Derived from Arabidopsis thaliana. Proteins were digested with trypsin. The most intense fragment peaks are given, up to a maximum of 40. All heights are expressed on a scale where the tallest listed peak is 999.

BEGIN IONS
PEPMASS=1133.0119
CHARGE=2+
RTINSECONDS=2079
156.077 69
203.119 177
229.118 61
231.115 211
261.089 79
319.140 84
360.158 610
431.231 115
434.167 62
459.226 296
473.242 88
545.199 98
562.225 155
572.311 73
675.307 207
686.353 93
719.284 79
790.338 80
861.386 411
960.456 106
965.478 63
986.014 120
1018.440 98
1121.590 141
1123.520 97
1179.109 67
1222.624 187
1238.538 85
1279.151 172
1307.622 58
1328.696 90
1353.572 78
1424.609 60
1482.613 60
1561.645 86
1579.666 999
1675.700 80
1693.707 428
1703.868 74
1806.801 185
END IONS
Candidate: VMEVINPEDDYVWIQDYH
Conf.: 99%
Mods: none | Elemental formula: C103H145N23O33S | Error: -0.1 ppm | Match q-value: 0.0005 | Precursor neutral mass: 2264.009 Da
Marked peaks: 156.077 -> y1; 203.119 -> a2; 229.118 -> int(EV); 231.115 -> b2; 261.089 -> int(ME); 319.140 -> y2; 360.158 -> b3; 431.231 -> a4; 434.167 -> y3; 459.226 -> b4; 473.242 -> int(MEVI); 545.199 -> y4-NH3; 562.225 -> y4; 572.311 -> b5; 675.307 -> y5; 686.353 -> b6; 719.284 -> int(PEDDYV); 790.338 -> y12^2; 861.386 -> y6; 960.456 -> y7; 1123.520 -> y8; 1238.538 -> y9; 1353.572 -> y10; 1482.613 -> y11; 1561.645 -> y12-H2O; 1579.666 -> y12; 1675.700 -> y13-H2O; 1693.707 -> y13; 1806.801 -> y14